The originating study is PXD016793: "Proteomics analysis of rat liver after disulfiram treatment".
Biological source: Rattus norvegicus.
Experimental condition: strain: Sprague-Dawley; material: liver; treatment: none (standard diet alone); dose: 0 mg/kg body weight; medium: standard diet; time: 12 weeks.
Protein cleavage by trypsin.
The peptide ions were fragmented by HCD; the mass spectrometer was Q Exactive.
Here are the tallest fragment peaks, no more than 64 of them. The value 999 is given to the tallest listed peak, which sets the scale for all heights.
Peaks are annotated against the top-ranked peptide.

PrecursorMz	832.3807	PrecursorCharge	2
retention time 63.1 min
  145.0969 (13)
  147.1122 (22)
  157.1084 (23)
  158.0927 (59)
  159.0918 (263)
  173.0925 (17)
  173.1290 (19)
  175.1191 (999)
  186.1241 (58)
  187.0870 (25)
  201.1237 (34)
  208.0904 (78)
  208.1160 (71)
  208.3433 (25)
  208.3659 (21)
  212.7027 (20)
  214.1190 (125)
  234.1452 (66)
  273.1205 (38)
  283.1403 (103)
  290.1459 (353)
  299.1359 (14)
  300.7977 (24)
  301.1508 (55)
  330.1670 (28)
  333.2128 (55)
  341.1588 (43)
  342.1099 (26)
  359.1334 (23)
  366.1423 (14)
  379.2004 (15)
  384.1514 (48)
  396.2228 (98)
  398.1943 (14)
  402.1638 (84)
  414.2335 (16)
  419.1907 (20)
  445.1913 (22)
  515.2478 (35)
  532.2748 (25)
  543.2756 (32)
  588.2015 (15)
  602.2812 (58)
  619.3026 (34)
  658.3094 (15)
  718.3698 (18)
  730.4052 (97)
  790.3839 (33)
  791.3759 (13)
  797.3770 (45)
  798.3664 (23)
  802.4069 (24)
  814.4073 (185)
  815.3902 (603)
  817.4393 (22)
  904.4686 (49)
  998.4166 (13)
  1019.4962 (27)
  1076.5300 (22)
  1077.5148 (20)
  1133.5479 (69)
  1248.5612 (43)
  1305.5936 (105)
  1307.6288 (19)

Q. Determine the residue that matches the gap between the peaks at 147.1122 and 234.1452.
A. The two peaks differ by 87.0330; this matches serine (S), residue mass 87.0320.

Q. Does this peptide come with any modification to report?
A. No, there is none to report.

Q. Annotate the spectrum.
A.
147.11  y1 +K
234.15  y2 +S
333.21  y3 +V
730.41  y7
817.44  y8 +S
904.47  y9 +S
1019.50  y10 +D
1076.53  y11 +G
1133.55  y12 +G
1248.56  y13 +D
1305.59  y14 +G
173.09  b2 +AT
341.16  b3-H2O
145.10  a2
159.09  Imm-W

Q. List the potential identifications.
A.
- ATWGDGGDSSPSNVVSK (99%)

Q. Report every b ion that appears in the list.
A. b2.

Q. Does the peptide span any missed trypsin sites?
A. The peptide contains none.